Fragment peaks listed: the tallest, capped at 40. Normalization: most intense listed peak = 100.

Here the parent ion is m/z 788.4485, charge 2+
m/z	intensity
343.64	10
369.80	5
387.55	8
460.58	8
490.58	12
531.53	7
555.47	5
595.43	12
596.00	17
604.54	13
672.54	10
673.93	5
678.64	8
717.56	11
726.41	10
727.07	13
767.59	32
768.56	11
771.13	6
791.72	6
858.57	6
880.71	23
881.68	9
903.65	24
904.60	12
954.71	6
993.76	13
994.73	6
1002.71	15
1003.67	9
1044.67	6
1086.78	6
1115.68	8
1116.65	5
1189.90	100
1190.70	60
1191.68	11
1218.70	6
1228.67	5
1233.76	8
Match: ATTLPVILYNFPAR
Estimated confidence: 99%
PTMs: none; Precursor mass error: +0.2 ppm; Cleavages seen: 7 of 13; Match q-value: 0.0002; From protein: Dihydrodipicolinate synthetase (Blon_2338, B7GNP0); Location: 130-143; Stretches of unproven order: A1-L4, P5-V6, P12-R14
Explained peaks: b4 = 387.55, y4 = 490.58, a6 = 555.47, y10++ = 595.43, y5 = 604.54, b7-H2O = 678.64, y6 = 767.59, y6 M+1 = 768.56, b8-H2O = 791.72, y7 = 880.71, y7 M+1 = 881.68, b9-H2O = 954.71, y8 = 993.76, y8 M+1 = 994.73, b10 = 1086.78, y10 = 1189.90, b11 = 1233.76

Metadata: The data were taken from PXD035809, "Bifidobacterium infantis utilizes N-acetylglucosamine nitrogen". Species listed for the study: Bifidobacterium longum subsp. infantis and Bifidobacterium longum subsp. infantis ATCC 15697 = JCM 1222 = DSM 20088. Sample conditions: strain: ATCC 15697 (UMA 272); material: cells; medium: modified MRS with L-cysteine 0.03% only; time: mid-exponential phase. Proteins were proteolysed with trypsin. The measurements were made on Orbitrap Fusion. Fragments were measured at unit resolution, so match them within 0.5 m/z.